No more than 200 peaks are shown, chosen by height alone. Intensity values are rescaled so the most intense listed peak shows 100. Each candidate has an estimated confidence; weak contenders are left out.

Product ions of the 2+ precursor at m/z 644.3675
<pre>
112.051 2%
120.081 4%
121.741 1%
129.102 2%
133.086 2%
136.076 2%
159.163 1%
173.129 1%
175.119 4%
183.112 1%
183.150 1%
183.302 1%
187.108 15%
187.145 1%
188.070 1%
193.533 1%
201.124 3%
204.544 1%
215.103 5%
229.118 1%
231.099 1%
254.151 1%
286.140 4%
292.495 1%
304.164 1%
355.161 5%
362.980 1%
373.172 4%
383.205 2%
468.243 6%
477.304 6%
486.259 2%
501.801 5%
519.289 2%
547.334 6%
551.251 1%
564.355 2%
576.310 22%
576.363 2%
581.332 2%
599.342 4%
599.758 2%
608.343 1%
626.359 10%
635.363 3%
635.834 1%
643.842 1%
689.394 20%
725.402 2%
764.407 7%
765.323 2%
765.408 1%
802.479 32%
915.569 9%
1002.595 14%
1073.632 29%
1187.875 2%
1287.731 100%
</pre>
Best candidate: DVASIILGSKER, confident, 99%
Chemical formula: C55H98N16O19; Calculated monoisotopic mass: 1286.7194 Da; Explained intensity: 80%; Bond coverage: 9 of 11; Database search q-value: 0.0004; Protein's organism: Homo sapiens; Residues the ladder does not order: D1-V2, S9-K10
Interpreted peaks: 175.12 is y_1 +R, 304.16 is y_2 +E, 519.29 is y_4 +SK, 576.31 is y_5 +G, 689.39 is y_6 +L, 802.48 is y_7 +I, 915.57 is y_8 +I, 1002.60 is y_9 +S, 501.80 is y_9++, 1073.63 is y_10 +A, 215.10 is b_2 +DV, 286.14 is b_3 +A, 373.17 is b_4 +S, 486.26 is b_5 +I, 599.34 is b_6 +I, 355.16 is b_4-H2O, 468.24 is b_5-H2O, 581.33 is b_6-H2O, 187.11 is a_2, 635.36 is precursor-H2O++, 1287.73 is precursor, 173.13 is int. SI-CO, 183.11 is int. SI-H2O, 201.12 is int. SI

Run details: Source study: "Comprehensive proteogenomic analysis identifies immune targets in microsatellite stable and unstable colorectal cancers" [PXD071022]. Sample source (organism): Homo sapiens. Was there a digestion step? No, the peptides were measured without protease treatment. Measured on Orbitrap Ascend.